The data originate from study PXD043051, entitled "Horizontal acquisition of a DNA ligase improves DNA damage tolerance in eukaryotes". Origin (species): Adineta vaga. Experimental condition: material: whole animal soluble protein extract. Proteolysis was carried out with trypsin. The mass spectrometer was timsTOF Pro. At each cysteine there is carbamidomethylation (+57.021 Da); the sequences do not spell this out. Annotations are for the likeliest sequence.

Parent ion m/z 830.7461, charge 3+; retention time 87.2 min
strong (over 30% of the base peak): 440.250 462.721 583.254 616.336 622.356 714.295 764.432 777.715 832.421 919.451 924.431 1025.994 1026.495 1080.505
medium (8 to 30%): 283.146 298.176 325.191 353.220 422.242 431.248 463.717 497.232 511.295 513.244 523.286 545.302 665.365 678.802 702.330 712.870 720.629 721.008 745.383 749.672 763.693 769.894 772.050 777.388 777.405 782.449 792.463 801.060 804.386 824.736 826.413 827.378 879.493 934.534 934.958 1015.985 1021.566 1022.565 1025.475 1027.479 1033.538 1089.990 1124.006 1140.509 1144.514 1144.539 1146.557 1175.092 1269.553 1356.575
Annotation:
y4 583.254
y5 714.295
y6 827.378
y7 924.431
y7²⁺ 462.721
y8 1025.475
y8²⁺ 513.244
y9 1140.509
y10 1269.553
y11 1356.575
y11²⁺ 678.802
y18²⁺ 1025.994
b4 353.220
b5 440.250
b7 665.365
b8 764.432
b10 934.534
b11 1021.566
b5-H2O 422.242
parent-H2O³⁺ 824.736
internal PLS 298.176
internal PLSPQ 523.286
internal PLSPQV 622.356
b11 iso1 1022.565
y18²⁺ iso1 1026.495
Top hit: AAPLSPQVGLSLSEDTPLMCEFK (confidence 0.99)
Mods: only the fixed ones; Formula: C109H176N26O36S2; Monoisotopic mass: 2489.2182 Da; Observed mass: 2489.216 Da
Looks chimeric with: ARVDEFPLCVHLVSDEYEQLSSEALEAGR, 4+, precursor 830.65. Ions: y5 545.302, y7 745.383, y8 832.421, y9 919.451